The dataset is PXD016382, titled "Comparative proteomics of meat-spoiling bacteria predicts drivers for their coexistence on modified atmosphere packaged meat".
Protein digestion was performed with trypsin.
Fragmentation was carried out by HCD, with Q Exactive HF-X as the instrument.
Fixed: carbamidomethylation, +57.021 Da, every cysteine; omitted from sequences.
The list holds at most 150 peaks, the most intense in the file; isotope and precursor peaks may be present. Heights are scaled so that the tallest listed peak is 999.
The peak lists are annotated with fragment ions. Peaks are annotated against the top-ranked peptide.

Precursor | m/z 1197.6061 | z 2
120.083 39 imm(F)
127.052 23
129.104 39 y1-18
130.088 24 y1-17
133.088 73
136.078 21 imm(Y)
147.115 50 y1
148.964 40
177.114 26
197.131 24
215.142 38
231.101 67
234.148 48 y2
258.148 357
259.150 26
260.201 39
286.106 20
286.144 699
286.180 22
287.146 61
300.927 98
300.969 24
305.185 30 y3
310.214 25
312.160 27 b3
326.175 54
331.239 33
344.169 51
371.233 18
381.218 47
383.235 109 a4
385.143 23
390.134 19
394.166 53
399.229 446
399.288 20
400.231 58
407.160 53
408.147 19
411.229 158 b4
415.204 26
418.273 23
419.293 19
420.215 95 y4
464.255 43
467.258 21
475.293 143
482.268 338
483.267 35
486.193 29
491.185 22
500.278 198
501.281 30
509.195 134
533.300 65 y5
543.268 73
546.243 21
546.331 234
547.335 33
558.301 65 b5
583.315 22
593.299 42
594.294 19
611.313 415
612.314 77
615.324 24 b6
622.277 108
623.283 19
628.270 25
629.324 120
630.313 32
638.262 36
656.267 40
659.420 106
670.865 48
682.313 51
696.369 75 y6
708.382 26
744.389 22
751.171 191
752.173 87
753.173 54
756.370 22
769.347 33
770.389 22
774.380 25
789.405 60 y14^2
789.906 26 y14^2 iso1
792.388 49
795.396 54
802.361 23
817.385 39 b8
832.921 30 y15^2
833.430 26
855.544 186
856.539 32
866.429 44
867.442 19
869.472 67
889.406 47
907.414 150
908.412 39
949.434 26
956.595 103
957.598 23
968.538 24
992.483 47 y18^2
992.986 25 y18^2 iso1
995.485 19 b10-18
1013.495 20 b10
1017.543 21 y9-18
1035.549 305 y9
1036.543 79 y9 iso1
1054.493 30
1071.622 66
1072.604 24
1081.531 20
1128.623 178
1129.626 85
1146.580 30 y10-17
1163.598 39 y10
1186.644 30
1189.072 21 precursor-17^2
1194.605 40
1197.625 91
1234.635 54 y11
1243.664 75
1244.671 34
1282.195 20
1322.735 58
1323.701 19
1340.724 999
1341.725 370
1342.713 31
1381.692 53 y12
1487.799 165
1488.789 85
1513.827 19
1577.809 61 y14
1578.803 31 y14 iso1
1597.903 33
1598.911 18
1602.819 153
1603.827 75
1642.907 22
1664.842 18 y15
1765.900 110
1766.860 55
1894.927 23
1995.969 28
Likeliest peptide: [Gln->pyro-Glu]-QSLVFGDSPVM[Oxidation]AQPELYIDASK
How sure: 90%
Modifications: cyclisation to pyroglutamate on the N-terminus and oxidation on M11; Intensity explained: 16%; Bond coverage: 16 of 21; Taxon: Carnobacterium maltaromaticum